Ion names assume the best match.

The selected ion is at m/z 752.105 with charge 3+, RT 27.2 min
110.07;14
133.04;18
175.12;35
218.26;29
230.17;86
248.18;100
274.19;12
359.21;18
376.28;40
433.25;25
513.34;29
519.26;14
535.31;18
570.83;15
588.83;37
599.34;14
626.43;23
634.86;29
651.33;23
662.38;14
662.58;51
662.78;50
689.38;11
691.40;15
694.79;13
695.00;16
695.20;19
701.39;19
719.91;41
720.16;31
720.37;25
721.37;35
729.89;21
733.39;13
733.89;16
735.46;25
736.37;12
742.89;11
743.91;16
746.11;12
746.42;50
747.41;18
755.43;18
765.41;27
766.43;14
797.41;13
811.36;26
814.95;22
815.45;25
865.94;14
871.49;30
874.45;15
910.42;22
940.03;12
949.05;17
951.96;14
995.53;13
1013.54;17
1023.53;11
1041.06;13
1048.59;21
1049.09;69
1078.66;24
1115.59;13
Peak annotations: y1 at 376.28, y2 at 513.34, y3 at 626.43, y8 at 1078.66, b1 at 359.21, b7^2+ at 588.83, b10^2+ at 729.89, b11^2+ at 765.41, b12^2+ at 814.95, b13^2+ at 871.49, b14^2+ at 940.03, precursor-H2O^3+ at 746.11, precursor-NH3^3+ at 746.42, immonium H at 110.07, cleaved tag at 230.17, b12^2+ 13C at 815.45
Candidate: [+229.1629]-ESMAGNK[+229.1629]PANAVLHK[+229.1629], probability 0.99
Modifications: a TMT 6/10/11-plex tag on the N-terminus, a TMT 6/10/11-plex tag on K7 and a TMT 6/10/11-plex tag on K15
Chemical formula: C90[13C]12H171N24[15N]3O27S
Calculated mass: 2253.2872 Da
Explained intensity: 30%
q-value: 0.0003
Protein match: Chromodomain-helicase-DNA-binding protein 4 (Chd4, E9PU01)
Species: Rattus norvegicus
Precursor neutral mass: 2253.293 Da

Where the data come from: Taxonomy: Rattus norvegicus. The protein sample was treated with trypsin for digestion. Setup: Q Exactive HF, HCD.